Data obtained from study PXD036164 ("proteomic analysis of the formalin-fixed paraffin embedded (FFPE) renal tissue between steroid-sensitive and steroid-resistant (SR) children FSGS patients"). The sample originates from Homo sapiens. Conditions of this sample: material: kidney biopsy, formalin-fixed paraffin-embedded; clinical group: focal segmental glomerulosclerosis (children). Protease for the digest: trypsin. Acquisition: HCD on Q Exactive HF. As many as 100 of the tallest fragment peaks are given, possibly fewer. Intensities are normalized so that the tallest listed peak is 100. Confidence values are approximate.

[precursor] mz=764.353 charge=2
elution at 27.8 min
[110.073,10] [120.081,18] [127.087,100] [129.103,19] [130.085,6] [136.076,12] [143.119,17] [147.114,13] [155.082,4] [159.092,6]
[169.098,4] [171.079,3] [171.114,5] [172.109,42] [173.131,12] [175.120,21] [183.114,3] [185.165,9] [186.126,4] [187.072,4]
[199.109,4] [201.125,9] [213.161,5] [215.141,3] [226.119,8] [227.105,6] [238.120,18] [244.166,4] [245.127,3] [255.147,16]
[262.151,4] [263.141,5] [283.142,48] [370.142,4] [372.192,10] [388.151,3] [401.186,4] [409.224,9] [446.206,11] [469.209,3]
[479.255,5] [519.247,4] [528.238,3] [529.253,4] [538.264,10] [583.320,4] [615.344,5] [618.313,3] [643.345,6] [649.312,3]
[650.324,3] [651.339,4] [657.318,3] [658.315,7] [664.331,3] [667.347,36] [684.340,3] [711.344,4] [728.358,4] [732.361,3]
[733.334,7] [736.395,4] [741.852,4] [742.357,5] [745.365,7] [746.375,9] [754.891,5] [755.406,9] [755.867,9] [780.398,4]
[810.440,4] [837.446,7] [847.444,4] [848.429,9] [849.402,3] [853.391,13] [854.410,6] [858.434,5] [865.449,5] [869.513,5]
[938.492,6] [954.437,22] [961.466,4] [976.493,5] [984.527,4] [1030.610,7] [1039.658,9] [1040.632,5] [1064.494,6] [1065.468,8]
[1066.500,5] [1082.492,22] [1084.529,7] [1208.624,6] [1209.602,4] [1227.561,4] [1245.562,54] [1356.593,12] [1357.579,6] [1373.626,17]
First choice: [Carbamidomethyl]-PQYQTWEEFSR
Probability correct: 65%
Could also be: none of these (35%)
Measured neutral mass: 1526.691 Da
Marked peaks:
127.087,a1
1245.562,y9
283.142,b2
954.437,y7
1082.492,y8
175.120,y1
120.081,immonium F
1373.626,y10
255.147,a2
853.391,y6
136.076,immonium Y
1356.593,y10-NH3
446.206,b3
538.264,y4
409.224,y3
1065.468,y8-NH3
1064.494,y8-H2O
159.092,immonium W
155.082,b1
262.151,y2
1227.561,y9-H2O
469.209,y7-NH3²⁺
245.127,y2-NH3